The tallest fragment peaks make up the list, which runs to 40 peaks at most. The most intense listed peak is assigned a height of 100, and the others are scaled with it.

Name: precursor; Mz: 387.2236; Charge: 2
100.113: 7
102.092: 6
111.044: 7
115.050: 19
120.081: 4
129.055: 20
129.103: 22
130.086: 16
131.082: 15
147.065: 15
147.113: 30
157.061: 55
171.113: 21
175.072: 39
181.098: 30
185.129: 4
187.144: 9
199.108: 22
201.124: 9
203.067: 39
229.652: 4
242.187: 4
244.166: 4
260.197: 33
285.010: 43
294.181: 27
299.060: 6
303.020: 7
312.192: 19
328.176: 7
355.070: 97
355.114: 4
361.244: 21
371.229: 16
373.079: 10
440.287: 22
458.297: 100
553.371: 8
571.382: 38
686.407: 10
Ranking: {"SDLPTIK": 0.99}
Mods: none | Precursor mass error: -0.5 ppm | Explained intensity: 58% | Bonds covered: 6 of 6 | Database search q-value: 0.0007 | Protein's organism: Clostridioides difficile | Neutral mass: 772.433 Da | Order not shown by the fragments: none
Interpreted peaks: 458.297 is y4; 203.067 is b2; 175.072 is a2; 571.382 is y5; 260.197 is y2; 181.098 is internal-PT-H2O; 147.113 is y1; 294.181 is internal-LPT-H2O; 440.287 is y4-H2O; 199.108 is internal-PT; 129.103 is y1-H2O; 171.113 is internal-PT-CO; 361.244 is y3; 312.192 is internal-LPT; 130.086 is y1-NH3; 686.407 is y6; 553.371 is y5-H2O; 229.652 is y4²⁺; 242.187 is y2-H2O

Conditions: Species sampled: Clostridioides difficile 630. Recorded for this sample: strain: 630Δerm; genotype: wild type; material: cells; medium: brain heart infusion; treatment: none (control, before nisin); time: 0 min; extract: membrane fraction; method: Q Exactive, top10 DDA. The protein sample was treated with trypsin for digestion. Peptide fragmentation: HCD.